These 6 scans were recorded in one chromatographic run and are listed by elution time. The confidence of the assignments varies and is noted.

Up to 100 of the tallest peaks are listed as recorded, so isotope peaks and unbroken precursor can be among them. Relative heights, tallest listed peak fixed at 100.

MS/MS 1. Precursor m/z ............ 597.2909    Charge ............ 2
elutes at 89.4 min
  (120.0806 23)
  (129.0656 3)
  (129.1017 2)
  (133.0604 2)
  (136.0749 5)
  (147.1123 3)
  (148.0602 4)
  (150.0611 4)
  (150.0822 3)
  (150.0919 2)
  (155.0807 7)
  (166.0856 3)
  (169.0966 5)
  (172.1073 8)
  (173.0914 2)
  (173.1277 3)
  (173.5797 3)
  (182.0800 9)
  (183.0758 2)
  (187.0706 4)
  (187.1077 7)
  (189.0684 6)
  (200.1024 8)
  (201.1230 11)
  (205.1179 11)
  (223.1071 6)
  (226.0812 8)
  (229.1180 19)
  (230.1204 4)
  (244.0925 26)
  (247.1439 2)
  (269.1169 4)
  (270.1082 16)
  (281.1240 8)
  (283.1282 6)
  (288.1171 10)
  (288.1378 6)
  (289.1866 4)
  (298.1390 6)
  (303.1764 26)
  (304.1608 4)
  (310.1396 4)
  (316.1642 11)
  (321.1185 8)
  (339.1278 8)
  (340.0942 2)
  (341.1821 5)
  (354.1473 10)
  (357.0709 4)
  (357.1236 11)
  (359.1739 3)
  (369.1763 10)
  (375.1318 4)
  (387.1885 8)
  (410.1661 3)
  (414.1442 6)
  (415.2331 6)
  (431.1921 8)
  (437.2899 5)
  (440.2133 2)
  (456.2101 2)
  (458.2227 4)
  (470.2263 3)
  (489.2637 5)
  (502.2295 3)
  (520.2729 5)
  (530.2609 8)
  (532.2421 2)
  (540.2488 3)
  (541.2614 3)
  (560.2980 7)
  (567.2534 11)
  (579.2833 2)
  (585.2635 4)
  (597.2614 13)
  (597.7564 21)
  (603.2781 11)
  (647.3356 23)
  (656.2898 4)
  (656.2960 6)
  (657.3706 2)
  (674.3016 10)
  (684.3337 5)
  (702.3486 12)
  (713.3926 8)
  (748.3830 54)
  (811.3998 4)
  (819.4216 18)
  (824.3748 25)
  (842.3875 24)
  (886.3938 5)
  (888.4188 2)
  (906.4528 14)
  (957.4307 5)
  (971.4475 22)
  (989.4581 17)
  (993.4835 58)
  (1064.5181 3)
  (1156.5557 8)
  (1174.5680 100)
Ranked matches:
1. ADTVATDPAFVS - confident, 99%
Explained peaks: 120.0806: imm(F); 187.0706: b2; 187.1077: y2-18; 205.1179: y2; 270.1082: b3-18; 288.1171: b3; 316.1642: int. PAF; 369.1763: b4-18; 387.1885: b4; 415.2331: int. PAFV; 431.1921: int. DPAF; 440.2133: b5-18; 458.2227: b5; 520.2729: y5; 541.2614: b6-18; 656.2898: b7-18; 674.3016: b7; 824.3748: b9-18; 842.3875: b9; 906.4528: y9; 971.4475: b10-18; 989.4581: b10

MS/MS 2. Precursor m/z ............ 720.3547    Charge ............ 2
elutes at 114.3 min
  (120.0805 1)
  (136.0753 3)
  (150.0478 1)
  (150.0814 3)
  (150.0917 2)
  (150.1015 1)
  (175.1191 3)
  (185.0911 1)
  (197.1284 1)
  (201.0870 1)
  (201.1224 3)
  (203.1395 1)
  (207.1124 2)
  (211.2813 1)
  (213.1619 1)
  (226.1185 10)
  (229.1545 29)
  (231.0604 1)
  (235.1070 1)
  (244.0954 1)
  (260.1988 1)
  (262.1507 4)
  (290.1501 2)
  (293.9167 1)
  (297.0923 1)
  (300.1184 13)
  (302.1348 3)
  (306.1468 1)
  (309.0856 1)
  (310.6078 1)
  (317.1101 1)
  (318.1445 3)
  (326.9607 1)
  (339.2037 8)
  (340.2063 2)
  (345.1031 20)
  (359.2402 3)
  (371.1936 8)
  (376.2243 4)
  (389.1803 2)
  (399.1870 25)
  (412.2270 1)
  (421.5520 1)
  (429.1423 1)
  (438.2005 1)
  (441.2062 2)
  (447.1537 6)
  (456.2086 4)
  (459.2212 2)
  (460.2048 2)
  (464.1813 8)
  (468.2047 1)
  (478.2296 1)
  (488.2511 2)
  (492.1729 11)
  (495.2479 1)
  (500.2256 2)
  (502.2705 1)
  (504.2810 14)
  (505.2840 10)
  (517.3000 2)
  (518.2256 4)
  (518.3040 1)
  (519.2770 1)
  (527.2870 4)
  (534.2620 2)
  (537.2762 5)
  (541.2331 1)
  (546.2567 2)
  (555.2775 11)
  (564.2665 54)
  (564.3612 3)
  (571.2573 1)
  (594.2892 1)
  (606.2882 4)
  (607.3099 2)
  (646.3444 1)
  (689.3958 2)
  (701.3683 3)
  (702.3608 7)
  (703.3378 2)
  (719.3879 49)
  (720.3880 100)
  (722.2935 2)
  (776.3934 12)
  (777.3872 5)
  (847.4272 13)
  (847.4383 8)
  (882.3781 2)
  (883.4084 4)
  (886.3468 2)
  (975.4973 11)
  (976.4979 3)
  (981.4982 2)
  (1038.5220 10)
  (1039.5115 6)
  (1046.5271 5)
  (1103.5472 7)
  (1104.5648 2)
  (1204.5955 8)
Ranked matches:
1. AYTGAQAGIQTDSR isolated at M+1 - confident, 99%
Explained peaks: 136.0753: imm(Y); 175.1191: y1; 207.1124: a2; 235.1070: b2; 262.1507: y2; 318.1445: b3-18; 478.2296: y4; 488.2511: y9(2+); 594.2892: y12-17(2+); 606.2882: y5; 701.3683: y6-18; 776.3934: y7; 847.4272: y8; 975.4973: y9; 976.4979: y9 M+1; 1046.5271: y10; 1103.5472: y11; 1204.5955: y12

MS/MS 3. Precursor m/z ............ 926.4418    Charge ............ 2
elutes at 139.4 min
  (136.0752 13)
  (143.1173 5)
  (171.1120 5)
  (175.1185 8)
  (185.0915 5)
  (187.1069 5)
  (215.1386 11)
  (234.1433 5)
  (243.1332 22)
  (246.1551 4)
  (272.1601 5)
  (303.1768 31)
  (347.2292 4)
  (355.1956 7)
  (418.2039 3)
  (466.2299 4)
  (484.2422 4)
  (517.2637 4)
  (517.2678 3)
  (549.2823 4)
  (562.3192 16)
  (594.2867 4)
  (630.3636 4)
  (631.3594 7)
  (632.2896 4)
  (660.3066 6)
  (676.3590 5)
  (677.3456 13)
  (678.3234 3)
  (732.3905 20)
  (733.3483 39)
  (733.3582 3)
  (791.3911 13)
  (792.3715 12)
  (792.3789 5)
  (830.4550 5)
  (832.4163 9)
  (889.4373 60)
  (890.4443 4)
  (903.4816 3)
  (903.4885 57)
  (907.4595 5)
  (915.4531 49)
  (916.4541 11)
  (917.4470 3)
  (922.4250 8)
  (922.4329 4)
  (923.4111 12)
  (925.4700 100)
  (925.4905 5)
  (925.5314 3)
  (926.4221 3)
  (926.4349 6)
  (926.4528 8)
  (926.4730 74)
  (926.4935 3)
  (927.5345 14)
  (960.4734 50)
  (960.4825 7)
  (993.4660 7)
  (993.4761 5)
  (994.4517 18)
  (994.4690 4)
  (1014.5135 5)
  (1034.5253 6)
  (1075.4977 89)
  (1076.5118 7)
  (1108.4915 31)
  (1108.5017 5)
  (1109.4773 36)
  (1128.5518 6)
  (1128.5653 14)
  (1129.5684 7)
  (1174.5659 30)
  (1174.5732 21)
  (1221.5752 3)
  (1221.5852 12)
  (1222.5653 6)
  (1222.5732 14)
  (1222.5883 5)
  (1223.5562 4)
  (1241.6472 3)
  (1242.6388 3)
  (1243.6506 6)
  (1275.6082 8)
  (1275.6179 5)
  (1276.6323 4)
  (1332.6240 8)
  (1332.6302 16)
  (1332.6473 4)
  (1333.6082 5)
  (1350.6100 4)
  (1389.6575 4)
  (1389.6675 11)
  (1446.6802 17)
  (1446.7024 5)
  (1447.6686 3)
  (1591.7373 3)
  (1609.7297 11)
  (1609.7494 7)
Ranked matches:
1. LEYGGGTVDAGVTDVDQR - confident, 99%
Explained peaks: 136.0752: imm(Y); 175.1185: y1; 215.1386: a2; 243.1332: b2; 303.1768: y2; 418.2039: y3; 517.2678: y4; 733.3483: y6; 832.4163: y7; 889.4373: y8; 890.4443: y8 M+1; 926.4349: precursor(2+); 960.4734: y9; 1075.4977: y10; 1174.5732: y11; 1275.6179: y12; 1276.6323: y12 M+1; 1332.6473: y13; 1389.6575: y14; 1446.6802: y15; 1591.7373: y16-18; 1609.7494: y16

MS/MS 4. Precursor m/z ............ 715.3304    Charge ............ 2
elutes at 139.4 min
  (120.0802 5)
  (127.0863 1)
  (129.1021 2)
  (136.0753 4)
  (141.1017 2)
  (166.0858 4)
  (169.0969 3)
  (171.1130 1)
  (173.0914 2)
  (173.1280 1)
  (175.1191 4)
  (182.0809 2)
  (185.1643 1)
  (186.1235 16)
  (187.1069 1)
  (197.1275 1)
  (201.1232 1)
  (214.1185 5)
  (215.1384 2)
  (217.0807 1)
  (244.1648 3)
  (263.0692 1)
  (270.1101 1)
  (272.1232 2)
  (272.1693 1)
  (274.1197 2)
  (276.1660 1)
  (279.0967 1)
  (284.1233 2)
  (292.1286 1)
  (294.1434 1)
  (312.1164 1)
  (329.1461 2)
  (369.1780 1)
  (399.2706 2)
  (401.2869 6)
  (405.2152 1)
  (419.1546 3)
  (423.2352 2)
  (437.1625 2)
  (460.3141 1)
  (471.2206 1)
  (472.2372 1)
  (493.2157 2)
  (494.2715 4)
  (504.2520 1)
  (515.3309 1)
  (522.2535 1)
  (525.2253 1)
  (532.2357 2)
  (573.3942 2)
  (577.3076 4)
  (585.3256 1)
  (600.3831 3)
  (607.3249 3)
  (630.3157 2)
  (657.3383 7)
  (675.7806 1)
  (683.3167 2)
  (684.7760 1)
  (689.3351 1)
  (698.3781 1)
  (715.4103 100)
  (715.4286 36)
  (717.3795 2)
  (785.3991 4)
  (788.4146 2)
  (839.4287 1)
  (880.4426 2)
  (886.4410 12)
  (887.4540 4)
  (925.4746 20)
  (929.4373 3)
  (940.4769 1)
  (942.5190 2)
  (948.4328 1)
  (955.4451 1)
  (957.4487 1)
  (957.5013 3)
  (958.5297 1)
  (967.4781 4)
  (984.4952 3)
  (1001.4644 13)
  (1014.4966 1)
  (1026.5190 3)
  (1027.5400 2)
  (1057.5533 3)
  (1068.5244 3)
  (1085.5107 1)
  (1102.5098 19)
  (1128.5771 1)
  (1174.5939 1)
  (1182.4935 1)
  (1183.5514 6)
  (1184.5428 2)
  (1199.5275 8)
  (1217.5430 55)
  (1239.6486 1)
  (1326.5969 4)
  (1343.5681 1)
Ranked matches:
1. VM[Oxidation]DTSYAEEAGLK - leaning, 80%
Explained peaks: 129.1021: y1-18; 136.0753: imm(Y); 717.3795: y7; 880.4426: y8; 967.4781: y9; 1068.5244: y10; 1183.5514: y11

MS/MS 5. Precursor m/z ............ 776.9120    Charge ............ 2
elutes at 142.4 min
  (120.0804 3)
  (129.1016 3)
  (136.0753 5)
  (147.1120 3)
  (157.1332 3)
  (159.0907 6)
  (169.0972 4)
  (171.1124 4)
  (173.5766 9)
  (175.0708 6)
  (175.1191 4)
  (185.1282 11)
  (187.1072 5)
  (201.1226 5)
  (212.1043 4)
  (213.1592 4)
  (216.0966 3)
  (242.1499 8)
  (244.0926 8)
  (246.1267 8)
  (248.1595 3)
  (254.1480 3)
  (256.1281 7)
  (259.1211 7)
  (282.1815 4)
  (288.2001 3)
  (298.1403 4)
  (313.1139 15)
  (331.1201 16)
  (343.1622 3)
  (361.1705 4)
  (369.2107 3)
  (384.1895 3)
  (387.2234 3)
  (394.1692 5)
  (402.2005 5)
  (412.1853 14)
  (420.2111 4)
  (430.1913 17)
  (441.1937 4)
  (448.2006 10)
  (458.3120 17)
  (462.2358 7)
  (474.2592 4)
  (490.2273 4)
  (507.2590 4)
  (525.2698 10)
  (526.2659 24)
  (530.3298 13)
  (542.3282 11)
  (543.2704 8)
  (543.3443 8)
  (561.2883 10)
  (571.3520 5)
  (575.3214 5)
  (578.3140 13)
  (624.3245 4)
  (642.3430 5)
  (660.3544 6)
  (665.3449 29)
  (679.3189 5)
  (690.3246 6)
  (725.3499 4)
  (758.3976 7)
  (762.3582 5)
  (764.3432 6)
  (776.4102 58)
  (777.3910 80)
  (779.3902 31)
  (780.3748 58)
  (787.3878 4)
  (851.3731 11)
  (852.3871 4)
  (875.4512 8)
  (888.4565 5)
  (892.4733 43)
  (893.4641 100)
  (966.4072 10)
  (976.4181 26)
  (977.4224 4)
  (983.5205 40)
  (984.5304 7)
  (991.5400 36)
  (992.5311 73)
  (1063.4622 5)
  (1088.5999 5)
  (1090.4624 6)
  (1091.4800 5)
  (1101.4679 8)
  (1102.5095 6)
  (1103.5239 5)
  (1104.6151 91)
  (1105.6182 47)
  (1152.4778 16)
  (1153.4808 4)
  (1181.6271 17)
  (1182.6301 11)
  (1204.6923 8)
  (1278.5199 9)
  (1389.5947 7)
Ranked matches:
1. SSSSVLVINSGSSSIK isolated at M+1 - fairly confident, 85%
Explained peaks: 129.1016: y1-18; 147.1120: y1; 175.0708: b2; 244.0926: b3-18; 331.1201: b4-18; 361.1705: int. SSSV; 387.2234: int. SSVL; 420.2111: a5; 430.1913: b5-18; 448.2006: b5; 543.2704: b6-18; 561.2883: b6; 578.3140: y6; 642.3430: b7-18; 660.3544: b7; 665.3449: y7; 762.3582: y8-17; 776.4102: precursor(2+); 779.3902: y8; 875.4512: y9-17; 892.4733: y9; 991.5400: y10; 1104.6151: y11; 1105.6182: y11 M+1

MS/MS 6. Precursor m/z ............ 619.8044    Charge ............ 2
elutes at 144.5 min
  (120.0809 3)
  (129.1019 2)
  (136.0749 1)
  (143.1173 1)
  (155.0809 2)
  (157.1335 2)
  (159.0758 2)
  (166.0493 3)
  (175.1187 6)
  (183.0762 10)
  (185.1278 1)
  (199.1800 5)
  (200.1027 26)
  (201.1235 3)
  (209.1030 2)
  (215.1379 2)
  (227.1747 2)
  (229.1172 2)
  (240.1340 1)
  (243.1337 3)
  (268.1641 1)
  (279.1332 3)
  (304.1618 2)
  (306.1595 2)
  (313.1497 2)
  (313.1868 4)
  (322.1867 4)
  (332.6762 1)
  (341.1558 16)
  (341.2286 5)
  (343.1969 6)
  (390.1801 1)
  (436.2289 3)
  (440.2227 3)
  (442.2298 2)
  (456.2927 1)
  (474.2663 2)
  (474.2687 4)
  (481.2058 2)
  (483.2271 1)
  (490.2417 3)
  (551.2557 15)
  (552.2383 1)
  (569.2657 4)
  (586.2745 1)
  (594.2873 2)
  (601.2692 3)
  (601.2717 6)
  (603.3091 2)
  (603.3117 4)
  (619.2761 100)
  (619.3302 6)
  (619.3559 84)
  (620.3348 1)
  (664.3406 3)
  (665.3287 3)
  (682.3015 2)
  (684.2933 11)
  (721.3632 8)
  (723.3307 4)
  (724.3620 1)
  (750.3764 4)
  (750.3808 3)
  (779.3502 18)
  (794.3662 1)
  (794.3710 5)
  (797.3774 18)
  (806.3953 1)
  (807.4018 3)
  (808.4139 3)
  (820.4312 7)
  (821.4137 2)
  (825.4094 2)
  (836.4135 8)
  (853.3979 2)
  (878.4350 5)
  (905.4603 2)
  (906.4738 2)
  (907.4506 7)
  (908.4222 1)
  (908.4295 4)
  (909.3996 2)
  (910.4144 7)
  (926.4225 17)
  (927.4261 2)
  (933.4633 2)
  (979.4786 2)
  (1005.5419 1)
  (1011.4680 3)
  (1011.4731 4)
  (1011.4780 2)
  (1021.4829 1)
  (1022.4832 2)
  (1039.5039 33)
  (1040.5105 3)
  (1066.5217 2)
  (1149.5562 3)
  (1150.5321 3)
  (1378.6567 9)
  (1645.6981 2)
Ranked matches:
1. AQLELDEVHAN - confident, 99%
Explained peaks: 183.0762: b2-17; 200.1027: b2; 201.1235: int. LD-28; 209.1030: int. HA; 215.1379: int. LE-28; 229.1172: int. LD; 243.1337: int. LE; 313.1868: b3; 341.1558: y3; 440.2227: y4; 442.2298: b4; 481.2058: int. DEVH; 551.2557: y5-18; 552.2383: y5-17; 569.2657: y5; 684.2933: y6; 797.3774: y7; 909.3996: y8-17; 926.4225: y8; 927.4261: y8 M+1; 1022.4832: y9-17; 1039.5039: y9; 1040.5105: y9 M+1; 1149.5562: y10-18; 1150.5321: y10-17

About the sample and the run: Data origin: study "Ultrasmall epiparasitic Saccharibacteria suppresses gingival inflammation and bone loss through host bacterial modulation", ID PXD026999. The material is from Schaalia odontolytica. Cells grown 24 h in BHI; SDS boiling, freeze-thaw and washes to purify cell walls; mutanolysin release of cell wall proteins; FASP trypsin digestion; C18 cleanup; nanoLC-MS/MS on Orbitrap Fusion. The sample: material: cell wall; medium: brain heart infusion (BHI) broth; time: 24 h growth; extract: mutanolysin-released cell wall proteins. The peptides come from proteins digested with trypsin. Note that the instrument was Orbitrap Fusion.